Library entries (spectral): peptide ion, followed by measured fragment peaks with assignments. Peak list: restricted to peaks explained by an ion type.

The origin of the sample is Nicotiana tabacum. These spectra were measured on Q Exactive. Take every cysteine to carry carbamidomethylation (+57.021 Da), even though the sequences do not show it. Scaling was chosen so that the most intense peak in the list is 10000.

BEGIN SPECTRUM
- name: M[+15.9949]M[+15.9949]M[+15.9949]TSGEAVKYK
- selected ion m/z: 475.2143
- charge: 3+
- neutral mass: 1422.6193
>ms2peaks
- 102.056 / 4026 Imm-E
- 129.103 / 10000 y1-18
- 130.087 / 2050 y1-17
- 136.076 / 1488 Imm-Y
- 147.113 / 2418 y1
- 231.080 / 1442 b2-64
- 295.078 / 1216 b2
- 310.178 / 3120 y2
- 360.207 / 1628 y6-18^2
- 438.270 / 2029 y3
- 441.242 / 1470 y8^2
- 453.883 / 1547 p-64^3
- 491.760 / 1257 y9^2
- 537.341 / 1183 y4
- 608.379 / 3440 y5
- 794.437 / 1908 y7
END SPECTRUM
Confidence in the match: 0.99